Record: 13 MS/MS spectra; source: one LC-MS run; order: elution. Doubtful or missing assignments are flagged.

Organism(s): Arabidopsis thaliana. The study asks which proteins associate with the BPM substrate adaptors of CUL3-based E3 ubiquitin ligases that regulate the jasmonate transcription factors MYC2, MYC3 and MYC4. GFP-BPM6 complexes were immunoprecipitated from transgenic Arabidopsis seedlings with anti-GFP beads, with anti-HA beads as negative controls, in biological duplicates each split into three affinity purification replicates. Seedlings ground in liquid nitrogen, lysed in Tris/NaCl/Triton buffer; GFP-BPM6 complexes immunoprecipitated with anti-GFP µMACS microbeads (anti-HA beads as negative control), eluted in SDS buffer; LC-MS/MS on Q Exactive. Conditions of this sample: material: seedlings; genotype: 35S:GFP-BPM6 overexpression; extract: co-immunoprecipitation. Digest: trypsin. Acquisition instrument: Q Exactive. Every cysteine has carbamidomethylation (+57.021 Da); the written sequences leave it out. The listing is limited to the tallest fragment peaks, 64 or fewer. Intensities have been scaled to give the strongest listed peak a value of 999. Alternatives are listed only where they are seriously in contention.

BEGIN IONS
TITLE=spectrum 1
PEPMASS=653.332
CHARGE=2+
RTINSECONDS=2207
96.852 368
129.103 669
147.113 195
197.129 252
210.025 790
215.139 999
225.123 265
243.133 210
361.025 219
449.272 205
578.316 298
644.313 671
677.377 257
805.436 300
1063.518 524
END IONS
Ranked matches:
- ELEEQVESSKK, probability 0.99
Intensity explained: 74%
Order not fixed by the main ion series: E1-L2, S8-K10
Peak annotations:
y1: 147.113
y4: 449.272
y5: 578.316
y6: 677.377
y7: 805.436
y9: 1063.518
b2: 243.133
y1-H2O: 129.103
b2-H2O: 225.123
a2: 215.139
precursor-H2O 2+: 644.313

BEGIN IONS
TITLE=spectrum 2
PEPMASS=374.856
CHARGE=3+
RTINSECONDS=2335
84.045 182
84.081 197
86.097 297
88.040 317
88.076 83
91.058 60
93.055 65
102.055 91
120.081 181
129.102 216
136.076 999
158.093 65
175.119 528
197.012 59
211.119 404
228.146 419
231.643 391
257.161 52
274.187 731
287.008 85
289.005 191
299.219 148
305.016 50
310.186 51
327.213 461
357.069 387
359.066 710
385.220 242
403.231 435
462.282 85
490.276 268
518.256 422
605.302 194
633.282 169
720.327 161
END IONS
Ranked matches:
- ARVYDDEVR, probability 0.99
Intensity explained: 68%
Order not fixed by the main ion series: A1-R2
Peak annotations:
y1: 175.119
y2: 274.187
y3: 403.231
y4: 518.256
y5: 633.282
b2: 228.146
b3: 327.213
b4: 490.276
b5: 605.302
b6: 720.327
y1-NH3: 158.093
y2-NH3: 257.161
y3-H2O: 385.220
b2-NH3: 211.119
b3-NH3: 310.186
a3: 299.219
a4: 462.282
immonium E-H2O: 84.045
immonium D: 88.040
immonium E: 102.055
immonium Y: 136.076

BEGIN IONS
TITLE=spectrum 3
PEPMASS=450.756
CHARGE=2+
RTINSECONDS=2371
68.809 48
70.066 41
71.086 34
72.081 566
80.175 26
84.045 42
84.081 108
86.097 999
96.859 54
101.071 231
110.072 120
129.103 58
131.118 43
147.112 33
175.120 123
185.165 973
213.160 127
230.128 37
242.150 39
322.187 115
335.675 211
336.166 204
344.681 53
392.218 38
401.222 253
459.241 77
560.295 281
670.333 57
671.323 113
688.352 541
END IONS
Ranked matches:
- VIQTHFR, probability 0.99
Intensity explained: 89%
Order not fixed by the main ion series: T4-H5
Peak annotations:
y1: 175.120
y2: 322.187
y4: 560.295
y5: 688.352
y5 2+: 344.681
y6 2+: 401.222
b2: 213.160
y5-NH3: 671.323
y5-H2O 2+: 335.675
y5-NH3 2+: 336.166
y6-H2O 2+: 392.218
a2: 185.165
IQ internal: 242.150
immonium V: 72.081
immonium Q-NH3: 84.045
immonium L/I: 86.097
immonium Q: 101.071
immonium H: 110.072

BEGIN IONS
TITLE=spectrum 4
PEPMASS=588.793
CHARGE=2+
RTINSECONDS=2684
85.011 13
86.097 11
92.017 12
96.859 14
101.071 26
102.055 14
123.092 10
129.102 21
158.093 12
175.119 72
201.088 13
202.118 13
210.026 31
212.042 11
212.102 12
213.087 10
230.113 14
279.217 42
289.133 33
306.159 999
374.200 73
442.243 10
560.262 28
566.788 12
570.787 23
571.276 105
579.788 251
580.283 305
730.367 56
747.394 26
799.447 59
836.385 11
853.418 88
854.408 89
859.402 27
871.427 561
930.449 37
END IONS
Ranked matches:
- QTAEGLRDMR, probability 0.90
Intensity explained: 88%
Order not fixed by the main ion series: Q1-T2, A3-E4, G5-D8
Peak annotations:
y1: 175.119
y2: 306.159
y6: 747.394
y6 2+: 374.200
b2: 230.113
b8: 871.427
y1-NH3: 158.093
y2-NH3: 289.133
y4-NH3: 560.262
y6-NH3: 730.367
y7-NH3: 859.402
y8-NH3: 930.449
b2-H2O: 212.102
b2-NH3: 213.087
b8-H2O: 853.418
b8-NH3: 854.408
a1: 101.071
a2: 202.118
precursor-H2O 2+: 579.788
precursor-NH3 2+: 580.283
AE internal: 201.088
GLRD internal: 442.243
immonium L/I: 86.097
immonium E: 102.055

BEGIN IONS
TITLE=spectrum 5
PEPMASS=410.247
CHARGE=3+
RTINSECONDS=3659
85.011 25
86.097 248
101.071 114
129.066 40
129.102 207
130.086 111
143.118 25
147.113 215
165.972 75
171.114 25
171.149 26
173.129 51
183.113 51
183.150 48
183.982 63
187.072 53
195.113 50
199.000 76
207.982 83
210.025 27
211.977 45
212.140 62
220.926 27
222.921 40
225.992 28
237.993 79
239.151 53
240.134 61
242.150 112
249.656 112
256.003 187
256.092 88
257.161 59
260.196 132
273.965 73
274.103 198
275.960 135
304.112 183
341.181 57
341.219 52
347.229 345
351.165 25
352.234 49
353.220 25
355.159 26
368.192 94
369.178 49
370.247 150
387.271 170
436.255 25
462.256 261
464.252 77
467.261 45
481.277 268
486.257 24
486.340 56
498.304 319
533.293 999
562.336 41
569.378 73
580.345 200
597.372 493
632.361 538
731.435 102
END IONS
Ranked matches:
- KQLQVVADSLK, probability 0.99
Intensity explained: 72%
Order not fixed by the main ion series: K1-Q2
Peak annotations:
y1: 147.113
y2: 260.196
y3: 347.229
y4: 462.256
y5: 533.293
y6: 632.361
y7: 731.435
b2: 257.161
b3: 370.247
b4: 498.304
b4 2+: 249.656
b5: 597.372
y1-H2O: 129.102
y1-NH3: 130.086
b2-H2O: 239.151
b2-NH3: 240.134
b3-H2O: 352.234
b3-NH3: 353.220
b4-NH3: 481.277
b5-NH3: 580.345
a5: 569.378
VA-CO internal: 143.118
VA internal: 171.114
AD internal: 187.072
QL internal: 242.150
ADS-H2O internal: 256.092
ADS internal: 274.103
LQV internal: 341.219
immonium L/I: 86.097
immonium Q: 101.071

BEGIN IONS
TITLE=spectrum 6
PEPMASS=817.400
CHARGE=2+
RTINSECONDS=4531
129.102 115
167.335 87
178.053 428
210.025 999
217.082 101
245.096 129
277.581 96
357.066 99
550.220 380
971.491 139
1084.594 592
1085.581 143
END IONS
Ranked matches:
- KVVIADCGQLPM(+15.99)SEA, probability 0.60
Peak annotations:
y5: 550.220
b9: 971.491
b10: 1084.594

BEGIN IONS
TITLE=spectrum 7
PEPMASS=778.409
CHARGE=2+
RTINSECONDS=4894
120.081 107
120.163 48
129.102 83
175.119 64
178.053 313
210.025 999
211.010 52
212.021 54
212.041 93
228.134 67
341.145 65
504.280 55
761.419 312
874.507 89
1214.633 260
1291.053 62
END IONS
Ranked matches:
- LNNPNEIAVSSIER, probability 0.90
Intensity explained: 34%
Order not fixed by the main ion series: L1-N2, P4-E6, A8-S10, S11-E13
Peak annotations:
y1: 175.119
y4: 504.280
y7: 761.419
y8: 874.507
y11: 1214.633
b2: 228.134
PNE internal: 341.145

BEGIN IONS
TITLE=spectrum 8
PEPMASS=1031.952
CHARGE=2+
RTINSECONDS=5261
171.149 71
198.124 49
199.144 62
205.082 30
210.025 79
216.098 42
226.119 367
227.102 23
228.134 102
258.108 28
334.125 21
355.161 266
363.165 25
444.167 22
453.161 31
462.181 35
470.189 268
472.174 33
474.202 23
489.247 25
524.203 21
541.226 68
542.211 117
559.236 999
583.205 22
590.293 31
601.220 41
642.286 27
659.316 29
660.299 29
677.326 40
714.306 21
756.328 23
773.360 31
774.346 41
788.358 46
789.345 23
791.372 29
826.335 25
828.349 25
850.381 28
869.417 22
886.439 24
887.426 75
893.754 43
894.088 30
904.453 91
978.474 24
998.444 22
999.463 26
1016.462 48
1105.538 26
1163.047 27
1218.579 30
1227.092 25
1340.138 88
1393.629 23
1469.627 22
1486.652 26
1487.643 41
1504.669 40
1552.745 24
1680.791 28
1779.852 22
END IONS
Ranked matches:
- VQFNTSNIEGGGDGQPQEDA, probability 0.99
Intensity explained: 73%
Order not fixed by the main ion series: V1-Q2, F3-N4, E9-Q15, D19-A20
Peak annotations:
y2: 205.082
y3: 334.125
y4: 462.181
y5: 559.236
b2: 228.134
b4: 489.247
b5: 590.293
b6: 677.326
b7: 791.372
b8: 904.453
b15: 1504.669
y5-H2O: 541.226
y5-NH3: 542.211
b6-H2O: 659.316
b6-NH3: 660.299
b7-H2O: 773.360
b7-NH3: 774.346
b8-H2O: 886.439
b8-NH3: 887.426
b9-NH3: 1016.462
b15-H2O: 1486.652
b15-NH3: 1487.643
QP-CO internal: 198.124
NT internal: 216.098
QP internal: 226.119
QE internal: 258.108
PQE internal: 355.161
FNT internal: 363.165
PQED internal: 470.189

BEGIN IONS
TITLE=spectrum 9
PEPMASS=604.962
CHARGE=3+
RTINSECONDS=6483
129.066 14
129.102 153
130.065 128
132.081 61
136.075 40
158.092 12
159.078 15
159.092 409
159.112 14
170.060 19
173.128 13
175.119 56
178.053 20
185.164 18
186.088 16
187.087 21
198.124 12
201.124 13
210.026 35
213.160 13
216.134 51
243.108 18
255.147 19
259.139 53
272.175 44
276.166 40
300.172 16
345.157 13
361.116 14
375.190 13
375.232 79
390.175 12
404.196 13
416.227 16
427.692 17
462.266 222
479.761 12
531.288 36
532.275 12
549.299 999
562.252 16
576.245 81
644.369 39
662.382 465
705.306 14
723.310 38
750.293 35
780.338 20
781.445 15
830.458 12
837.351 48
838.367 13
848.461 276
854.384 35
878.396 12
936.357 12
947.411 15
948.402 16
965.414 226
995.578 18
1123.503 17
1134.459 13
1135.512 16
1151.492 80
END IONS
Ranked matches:
- SKGMGDFGGQWLSSVTR, probability 0.98
Intensity explained: 82%
Order not fixed by the main ion series: S1-K2, G3-M4, G5-D6
Peak annotations:
y1: 175.119
y2: 276.166
y3: 375.232
y4: 462.266
y5: 549.299
y6: 662.382
y7: 848.461
b2: 216.134
b4: 404.196
b6: 576.245
b7: 723.310
b8: 780.338
b9: 837.351
b10: 965.414
b11: 1151.492
y1-NH3: 158.092
y2-NH3: 259.139
y5-H2O: 531.288
y5-NH3: 532.275
y6-H2O: 644.369
y7-H2O: 830.458
y8-H2O 2+: 479.761
b2-H2O: 198.124
b3-H2O: 255.147
b7-H2O: 705.306
b10-H2O: 947.411
b11-NH3: 1134.459
a11: 1123.503
LS-CO internal: 173.128
GQ internal: 186.088
LS internal: 201.124
GGQ internal: 243.108
WL-CO internal: 272.175
WL internal: 300.172
GMGD internal: 361.116
SSVT internal: 375.190
FGGQ internal: 390.175
immonium W: 159.092

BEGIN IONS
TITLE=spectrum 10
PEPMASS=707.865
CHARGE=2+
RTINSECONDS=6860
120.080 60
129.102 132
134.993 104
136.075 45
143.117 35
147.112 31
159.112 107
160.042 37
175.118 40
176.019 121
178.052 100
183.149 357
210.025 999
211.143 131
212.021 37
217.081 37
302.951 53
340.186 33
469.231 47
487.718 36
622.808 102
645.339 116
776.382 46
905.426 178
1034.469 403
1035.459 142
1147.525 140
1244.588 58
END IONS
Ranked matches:
- GIPIEEMGQVWR, probability 0.99
Intensity explained: 27%
Order not fixed by the main ion series: G1-I2, P3-I4, G8-W11
Peak annotations:
y1: 175.118
y5: 645.339
y6: 776.382
y7: 905.426
y8: 1034.469
y10 2+: 622.808
a2: 143.117
PIE internal: 340.186
PIEE internal: 469.231

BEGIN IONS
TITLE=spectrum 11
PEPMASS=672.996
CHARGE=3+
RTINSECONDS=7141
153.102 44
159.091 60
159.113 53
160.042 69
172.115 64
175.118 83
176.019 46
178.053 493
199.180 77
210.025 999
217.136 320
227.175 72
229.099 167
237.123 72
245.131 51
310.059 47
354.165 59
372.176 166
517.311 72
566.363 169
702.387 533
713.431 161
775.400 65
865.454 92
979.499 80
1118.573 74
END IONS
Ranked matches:
- MLPMITGFM(+15.99)NYGQQTLR, probability 0.50
- MLPM(+15.99)ITGFMNYGQQTLR, probability 0.35
Same sequence; the site is what is uncertain.
Peak annotations for the leading candidate:
y1: 175.118
y4: 517.311
y6: 702.387
y7: 865.454
y8: 979.499
b2: 245.131
a2: 217.136

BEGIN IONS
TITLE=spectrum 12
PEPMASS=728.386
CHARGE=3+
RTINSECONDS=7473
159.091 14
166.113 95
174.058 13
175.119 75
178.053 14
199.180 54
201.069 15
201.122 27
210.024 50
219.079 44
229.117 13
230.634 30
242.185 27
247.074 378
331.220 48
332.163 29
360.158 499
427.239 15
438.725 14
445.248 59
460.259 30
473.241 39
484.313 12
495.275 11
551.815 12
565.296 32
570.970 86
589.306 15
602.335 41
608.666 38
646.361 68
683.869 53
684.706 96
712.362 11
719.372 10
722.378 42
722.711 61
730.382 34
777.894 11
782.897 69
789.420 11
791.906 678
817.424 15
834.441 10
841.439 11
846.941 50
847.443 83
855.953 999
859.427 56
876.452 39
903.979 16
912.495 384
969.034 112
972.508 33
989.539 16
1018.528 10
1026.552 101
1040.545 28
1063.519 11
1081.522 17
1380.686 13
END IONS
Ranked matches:
- MDLIKESYTILSTVEERR, probability 0.99
Intensity explained: 92%
Order not fixed by the main ion series: T13-V14
Peak annotations:
y1: 175.119
y2: 331.220
y2 2+: 166.113
y3: 460.259
y3 2+: 230.634
y4: 589.306
y6: 789.420
y7: 876.452
y7 2+: 438.725
y8: 989.539
y8 2+: 495.275
y9 2+: 551.815
y10 2+: 602.335
y11 2+: 683.869
y13 2+: 791.906
y14 2+: 855.953
y15 2+: 912.495
y15 3+: 608.666
y16 2+: 969.034
y16 3+: 646.361
y17 2+: 1026.552
y17 3+: 684.706
b2: 247.074
b3: 360.158
b4: 473.241
b6: 730.382
b9: 1081.522
y7-NH3: 859.427
y8-NH3: 972.508
y13-H2O 2+: 782.897
y14-H2O 2+: 846.941
y14-NH3 2+: 847.443
y15-NH3 2+: 903.979
b6-H2O: 712.362
b9-H2O: 1063.519
a2: 219.079
a3: 332.163
a4: 445.248
precursor-H2O 3+: 722.378
precursor-NH3 3+: 722.711
LS internal: 201.122
DL internal: 229.117
IK internal: 242.185
LIKE internal: 484.313

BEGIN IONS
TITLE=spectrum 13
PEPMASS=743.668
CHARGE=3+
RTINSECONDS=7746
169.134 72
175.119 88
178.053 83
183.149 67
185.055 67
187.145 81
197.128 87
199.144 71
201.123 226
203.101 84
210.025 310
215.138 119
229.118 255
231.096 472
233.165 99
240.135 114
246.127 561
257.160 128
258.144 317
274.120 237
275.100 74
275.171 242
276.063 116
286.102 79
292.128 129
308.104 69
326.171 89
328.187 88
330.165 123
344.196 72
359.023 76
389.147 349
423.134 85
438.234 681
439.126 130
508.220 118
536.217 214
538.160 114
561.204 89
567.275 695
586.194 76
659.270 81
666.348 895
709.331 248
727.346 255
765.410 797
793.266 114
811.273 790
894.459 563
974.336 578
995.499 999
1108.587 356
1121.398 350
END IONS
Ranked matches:
- CLDFCDYFLTEVVEYQK, probability 0.99
Intensity explained: 85%
Order not fixed by the main ion series: C1-L2, C5-D6, Q16-K17
Peak annotations:
y2: 275.171
y3: 438.234
y4: 567.275
y5: 666.348
y6: 765.410
y7: 894.459
y8: 995.499
y9: 1108.587
b2: 274.120
b3: 389.147
b4: 536.217
b6: 811.273
b7: 974.336
b8: 1121.398
y2-H2O: 257.160
y2-NH3: 258.144
b6-H2O: 793.266
a2: 246.127
a4: 508.220
LT-CO internal: 187.145
LT-H2O internal: 197.128
VV internal: 199.144
LD-CO internal: 201.123
TE-CO internal: 203.101
LT internal: 215.138
LD internal: 229.118
TE internal: 231.096
CD internal: 276.063
YQ internal: 292.128
FC internal: 308.104
EVV internal: 328.187
TEV internal: 330.165
DFC internal: 423.134
CDY internal: 439.126
DFCD internal: 538.160
FCDY internal: 586.194